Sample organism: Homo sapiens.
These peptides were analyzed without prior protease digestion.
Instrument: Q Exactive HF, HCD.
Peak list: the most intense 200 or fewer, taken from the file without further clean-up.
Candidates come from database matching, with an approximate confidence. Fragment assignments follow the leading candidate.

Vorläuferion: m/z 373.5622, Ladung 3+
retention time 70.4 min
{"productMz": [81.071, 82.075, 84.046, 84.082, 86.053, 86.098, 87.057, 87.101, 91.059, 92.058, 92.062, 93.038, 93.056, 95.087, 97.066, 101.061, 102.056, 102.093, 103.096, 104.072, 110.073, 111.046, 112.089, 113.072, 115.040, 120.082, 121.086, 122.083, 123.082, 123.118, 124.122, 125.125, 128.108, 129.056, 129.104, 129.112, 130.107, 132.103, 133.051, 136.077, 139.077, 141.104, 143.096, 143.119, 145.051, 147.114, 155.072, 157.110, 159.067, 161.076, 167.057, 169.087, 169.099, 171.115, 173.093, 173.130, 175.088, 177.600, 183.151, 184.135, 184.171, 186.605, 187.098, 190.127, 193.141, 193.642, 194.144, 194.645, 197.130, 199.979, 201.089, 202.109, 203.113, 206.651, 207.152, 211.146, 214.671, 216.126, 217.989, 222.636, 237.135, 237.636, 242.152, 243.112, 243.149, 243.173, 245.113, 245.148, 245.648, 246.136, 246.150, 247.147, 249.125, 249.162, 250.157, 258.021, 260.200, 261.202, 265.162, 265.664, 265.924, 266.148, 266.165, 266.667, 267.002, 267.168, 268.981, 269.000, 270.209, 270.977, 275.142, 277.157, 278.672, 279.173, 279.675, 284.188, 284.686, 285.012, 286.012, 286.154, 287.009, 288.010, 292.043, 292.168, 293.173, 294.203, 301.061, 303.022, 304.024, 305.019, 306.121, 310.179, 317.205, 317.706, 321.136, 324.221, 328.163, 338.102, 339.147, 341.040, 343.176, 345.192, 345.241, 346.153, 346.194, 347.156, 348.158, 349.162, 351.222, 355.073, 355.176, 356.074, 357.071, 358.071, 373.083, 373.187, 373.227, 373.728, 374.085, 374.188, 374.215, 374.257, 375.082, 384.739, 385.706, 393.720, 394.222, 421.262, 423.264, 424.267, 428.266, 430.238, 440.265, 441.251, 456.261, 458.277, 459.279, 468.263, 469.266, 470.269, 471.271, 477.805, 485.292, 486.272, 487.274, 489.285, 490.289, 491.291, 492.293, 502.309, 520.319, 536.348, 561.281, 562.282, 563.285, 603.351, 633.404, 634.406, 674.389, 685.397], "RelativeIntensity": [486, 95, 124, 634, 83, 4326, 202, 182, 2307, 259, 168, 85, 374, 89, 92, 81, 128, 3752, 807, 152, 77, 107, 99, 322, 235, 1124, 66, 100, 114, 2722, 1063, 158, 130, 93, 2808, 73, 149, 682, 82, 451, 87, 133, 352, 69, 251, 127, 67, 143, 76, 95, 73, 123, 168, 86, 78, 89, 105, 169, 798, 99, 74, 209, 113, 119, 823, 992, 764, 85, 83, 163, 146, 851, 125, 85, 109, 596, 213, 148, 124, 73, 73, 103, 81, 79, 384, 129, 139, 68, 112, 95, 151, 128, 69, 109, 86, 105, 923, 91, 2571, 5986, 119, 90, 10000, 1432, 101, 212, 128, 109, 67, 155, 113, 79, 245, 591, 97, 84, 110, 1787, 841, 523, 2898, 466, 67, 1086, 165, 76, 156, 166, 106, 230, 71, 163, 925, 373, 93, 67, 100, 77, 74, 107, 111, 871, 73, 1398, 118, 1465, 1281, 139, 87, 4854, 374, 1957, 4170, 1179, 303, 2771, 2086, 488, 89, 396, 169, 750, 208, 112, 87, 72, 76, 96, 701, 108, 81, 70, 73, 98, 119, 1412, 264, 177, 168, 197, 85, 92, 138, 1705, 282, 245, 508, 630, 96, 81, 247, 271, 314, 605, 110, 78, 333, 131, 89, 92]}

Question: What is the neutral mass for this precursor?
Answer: Neutral mass = 3 × (m/z − 1.00728) = 1117.665 Da.

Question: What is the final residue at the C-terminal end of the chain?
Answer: L/I = leucine or isoleucine.

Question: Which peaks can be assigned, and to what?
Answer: 132.103 -> y1 +L, 260.200 -> y2 +K, 423.264 -> y3 +Y, 536.348 -> y4 +I, 633.404 -> y5 +P, 317.205 -> y5++, 286.154 -> b2 +RE, 187.098 -> b3++ +S, 486.272 -> b4 +L, 292.168 -> b5++ +P, 430.238 -> b7++ +IY, 243.173 -> y2-NH3, 355.176 -> b3-H2O, 468.263 -> b4-H2O, 345.192 -> a3, 458.277 -> a4, 84.046 -> imm. E-H2O, 84.082 -> imm. K-NH3, 86.098 -> imm. L/I, 102.056 -> imm. E, 112.089 -> imm. R-NH3, 129.112 -> imm. R, 136.077 -> imm. Y, 87.101 -> imm. L/I isotope, 261.202 -> y2 isotope, 317.706 -> y5++ isotope, 346.194 -> a3 isotope, 424.267 -> y3 isotope, 459.279 -> a4 isotope, 487.274 -> b4 isotope, 634.406 -> y5 isotope

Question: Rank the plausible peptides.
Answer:
1. RESLPIYKL (0.99)

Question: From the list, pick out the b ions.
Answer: b2, b3, b4, b5 and b7.

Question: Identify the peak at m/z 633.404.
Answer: The peak at m/z 633.404 is assigned to y5, which represents the last 5 residues (PIYKL), charge 1+.

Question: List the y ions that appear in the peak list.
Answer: y1, y2, y3, y4 and y5.

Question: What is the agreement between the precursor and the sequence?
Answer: Theory gives m/z 373.5571; the error is then +13.6 ppm.